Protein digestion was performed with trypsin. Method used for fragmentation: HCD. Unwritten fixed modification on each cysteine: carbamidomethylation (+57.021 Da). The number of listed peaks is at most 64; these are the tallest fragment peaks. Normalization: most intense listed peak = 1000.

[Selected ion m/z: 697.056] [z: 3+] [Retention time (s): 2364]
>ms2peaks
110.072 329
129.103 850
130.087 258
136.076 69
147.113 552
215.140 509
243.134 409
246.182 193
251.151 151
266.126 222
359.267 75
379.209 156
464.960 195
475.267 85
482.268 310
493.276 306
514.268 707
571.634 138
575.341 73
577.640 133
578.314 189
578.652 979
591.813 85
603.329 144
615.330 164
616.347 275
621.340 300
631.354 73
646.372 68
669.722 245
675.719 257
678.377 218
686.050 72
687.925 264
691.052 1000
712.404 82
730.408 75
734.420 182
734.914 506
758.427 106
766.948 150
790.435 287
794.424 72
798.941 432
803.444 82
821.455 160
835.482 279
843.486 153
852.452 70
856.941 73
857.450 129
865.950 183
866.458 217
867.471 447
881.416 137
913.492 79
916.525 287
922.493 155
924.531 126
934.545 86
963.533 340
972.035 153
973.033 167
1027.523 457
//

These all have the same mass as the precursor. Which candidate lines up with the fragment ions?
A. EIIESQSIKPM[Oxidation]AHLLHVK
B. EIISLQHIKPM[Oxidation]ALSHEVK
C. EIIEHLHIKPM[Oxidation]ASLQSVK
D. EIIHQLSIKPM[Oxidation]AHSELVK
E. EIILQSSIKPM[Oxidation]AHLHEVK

Candidate D, EIIHQLSIKPM[Oxidation]AHSELVK. b and y ions matched: 6 for A, 12 for B, 8 for C, 21 for D and 7 for E.

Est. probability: 99%
Fragment annotation:
147.113  y1
246.182  y2
359.267  y3
575.341  y5
712.404  y6
1027.523  y9
514.268  y9++
578.314  y10++
678.377  y12++
734.914  y13++
798.941  y14++
867.471  y15++
578.652  y15+++
616.347  y16+++
243.134  b2
493.276  b4
621.340  b5
734.420  b6
821.455  b7
934.545  b8
865.950  b15++
922.493  b16++
972.035  b17++
129.103  y1-H2O
130.087  y1-NH3
963.533  y9-CH4SO
482.268  y9-CH4SO++
646.372  y12-CH4SO++
766.948  y14-CH4SO++
790.435  y14-NH3++
475.267  b4-H2O
603.329  b5-H2O
803.444  b7-H2O
916.525  b8-H2O
856.941  b15-H2O++
913.492  b16-H2O++
215.140  a2
675.719  parent-CH4SO+++
691.052  parent-H2O+++
251.151  internal-IH
266.126  internal-HQ
379.209  internal-IHQ
110.072  immonium H
857.450  b15-H2O++ iso1
866.458  b15++ iso1